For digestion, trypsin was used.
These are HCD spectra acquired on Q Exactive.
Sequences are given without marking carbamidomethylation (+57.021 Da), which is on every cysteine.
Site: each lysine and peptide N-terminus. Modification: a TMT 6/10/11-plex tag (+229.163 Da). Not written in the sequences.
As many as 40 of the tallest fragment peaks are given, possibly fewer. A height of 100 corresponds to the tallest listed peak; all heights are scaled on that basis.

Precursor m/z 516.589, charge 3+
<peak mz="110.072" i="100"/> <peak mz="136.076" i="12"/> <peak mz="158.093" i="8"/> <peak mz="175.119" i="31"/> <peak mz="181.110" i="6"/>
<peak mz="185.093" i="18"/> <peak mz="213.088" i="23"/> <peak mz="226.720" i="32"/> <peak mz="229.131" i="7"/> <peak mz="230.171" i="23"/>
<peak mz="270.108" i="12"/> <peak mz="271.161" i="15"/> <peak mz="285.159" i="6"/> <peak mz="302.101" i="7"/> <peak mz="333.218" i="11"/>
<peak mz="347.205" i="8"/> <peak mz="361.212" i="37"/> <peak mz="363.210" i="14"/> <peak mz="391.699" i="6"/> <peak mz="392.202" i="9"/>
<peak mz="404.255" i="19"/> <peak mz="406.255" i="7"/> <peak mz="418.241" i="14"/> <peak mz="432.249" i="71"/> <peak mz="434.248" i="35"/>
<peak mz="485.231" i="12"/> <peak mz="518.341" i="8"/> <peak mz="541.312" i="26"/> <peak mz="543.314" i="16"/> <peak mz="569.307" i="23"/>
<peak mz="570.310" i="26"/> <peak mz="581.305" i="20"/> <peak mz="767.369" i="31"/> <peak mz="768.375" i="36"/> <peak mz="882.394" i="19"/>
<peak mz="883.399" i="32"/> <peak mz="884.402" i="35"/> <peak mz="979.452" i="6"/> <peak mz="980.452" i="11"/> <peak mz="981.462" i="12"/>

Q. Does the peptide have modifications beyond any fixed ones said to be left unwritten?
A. No, none to report.

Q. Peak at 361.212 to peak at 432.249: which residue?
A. A residue mass of 71.037, that of alanine (A), matches the observed gap of 71.037.

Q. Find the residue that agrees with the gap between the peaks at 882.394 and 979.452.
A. The gap comes to 97.058. The residue that fits is proline (P), residue mass 97.053.

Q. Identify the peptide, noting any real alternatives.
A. MAHPDGEYATAR - 0.90

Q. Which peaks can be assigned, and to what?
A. 110.072 (H immonium); 136.076 (Y immonium); 158.093 (y1-NH3); 175.119 (y1); 185.093 (int(PD-CO)); 213.088 (int(PD)); 229.131 (y2-NH3); 230.171 (tag ion); 270.108 (int(PDG)); 285.159 (b3²⁺); 302.101 (int(DGE)); 333.218 (a1); 347.205 (y3); 361.212 (b1); 404.255 (a2); 418.241 (y4); 432.249 (b2); 541.312 (a3); 569.307 (b3); 581.305 (y5); 767.369 (y7); 882.394 (y8); 979.452 (y9)

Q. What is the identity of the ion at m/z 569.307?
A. m/z 569.307 is b3: the first 3 residues (MAH), charge 1+.

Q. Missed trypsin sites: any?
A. No missed sites.

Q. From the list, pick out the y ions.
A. y1, y3, y4, y5, y7, y8 and y9.

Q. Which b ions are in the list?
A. b1, b2 and b3.